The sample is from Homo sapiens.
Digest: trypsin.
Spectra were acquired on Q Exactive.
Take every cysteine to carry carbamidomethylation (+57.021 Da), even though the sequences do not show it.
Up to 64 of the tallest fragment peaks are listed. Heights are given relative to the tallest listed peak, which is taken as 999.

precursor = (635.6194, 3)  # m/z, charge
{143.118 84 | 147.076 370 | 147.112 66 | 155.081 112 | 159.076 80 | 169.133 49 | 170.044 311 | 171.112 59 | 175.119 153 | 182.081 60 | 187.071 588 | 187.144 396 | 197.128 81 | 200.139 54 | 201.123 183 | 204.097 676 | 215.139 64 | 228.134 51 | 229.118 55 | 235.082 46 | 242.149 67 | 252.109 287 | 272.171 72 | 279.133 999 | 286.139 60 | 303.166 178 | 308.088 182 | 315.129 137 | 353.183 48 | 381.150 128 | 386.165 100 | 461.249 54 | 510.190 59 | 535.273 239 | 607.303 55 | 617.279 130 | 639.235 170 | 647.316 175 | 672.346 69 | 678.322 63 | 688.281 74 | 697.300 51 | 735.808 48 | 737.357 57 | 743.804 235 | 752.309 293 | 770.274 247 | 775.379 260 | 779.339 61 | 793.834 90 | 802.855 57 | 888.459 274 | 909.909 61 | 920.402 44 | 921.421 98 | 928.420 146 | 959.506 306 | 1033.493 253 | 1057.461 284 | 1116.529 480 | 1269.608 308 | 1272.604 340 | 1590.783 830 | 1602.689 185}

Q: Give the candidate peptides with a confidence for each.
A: NHEEEMKEFSNQVVGQ
Certainty: 99%

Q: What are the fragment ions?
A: y1 = 147.076, y2 = 204.097, y3 = 303.166, b2 = 252.109, b3 = 381.150, b4 = 510.190, b5 = 639.235, b6 = 770.274, b11^2 = 688.281, b12^2 = 752.309, b13 = 1602.689, y2-17 = 187.071, y3-17 = 286.139, b2-17 = 235.082, b12-17^2 = 743.804

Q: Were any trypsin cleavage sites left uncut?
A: 1, located after K7.

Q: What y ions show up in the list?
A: y1, y2 and y3.